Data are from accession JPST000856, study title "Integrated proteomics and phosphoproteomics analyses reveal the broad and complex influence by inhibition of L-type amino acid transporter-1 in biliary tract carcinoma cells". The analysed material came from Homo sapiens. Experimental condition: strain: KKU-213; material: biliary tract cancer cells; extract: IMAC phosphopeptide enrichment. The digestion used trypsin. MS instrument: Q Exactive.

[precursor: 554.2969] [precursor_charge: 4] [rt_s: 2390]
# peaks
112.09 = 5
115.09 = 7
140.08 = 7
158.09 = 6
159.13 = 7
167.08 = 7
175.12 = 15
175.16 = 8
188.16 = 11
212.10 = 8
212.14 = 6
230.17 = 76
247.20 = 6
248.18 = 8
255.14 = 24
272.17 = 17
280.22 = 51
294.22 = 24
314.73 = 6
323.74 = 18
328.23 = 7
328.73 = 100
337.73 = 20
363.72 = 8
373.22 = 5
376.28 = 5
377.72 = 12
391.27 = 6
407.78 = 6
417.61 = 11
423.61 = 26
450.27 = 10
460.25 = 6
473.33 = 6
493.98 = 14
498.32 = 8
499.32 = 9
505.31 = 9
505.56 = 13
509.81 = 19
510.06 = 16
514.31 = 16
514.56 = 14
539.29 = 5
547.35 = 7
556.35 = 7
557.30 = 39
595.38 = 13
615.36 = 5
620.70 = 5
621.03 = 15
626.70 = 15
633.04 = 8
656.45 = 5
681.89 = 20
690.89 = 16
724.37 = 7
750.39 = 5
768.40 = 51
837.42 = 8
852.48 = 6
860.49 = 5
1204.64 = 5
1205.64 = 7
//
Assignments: [(175.12, "y_1"), (272.17, "y_2"), (373.22, "y_3"), (460.25, "y_4"), (557.30, "y_5"), (768.40, "y_7"), (294.22, "b_1^2"), (377.72, "b_2^2"), (158.09, "y_1-NH3"), (255.14, "y_2-NH3"), (539.29, "y_5-H2O"), (750.39, "y_7-H2O"), (837.42, "y_8-H3PO4"), (681.89, "y_11-H3PO4^2"), (656.45, "b_2-H3PO4"), (328.73, "b_2-H3PO4^2"), (112.09, "R-NH3 immonium"), (230.17, "whole tag")]
ID: [TMT6plex]-K[TMT6plex]S[Phospho]PAK[TMT6plex]S[Phospho]PNPSTPR
Confidence: very high
Elemental formula: C82[13C]12H161N22[15N]3O31P2; Theoretical neutral mass: 2213.1579 Da; Precursor error: +0.3 ppm; Share of listed intensity explained: 46%; Backbone bonds with an ion: 8 of 12; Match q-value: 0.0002; From protein: Ribosomal L1 domain-containing protein 1 (RSL1D1, O76021)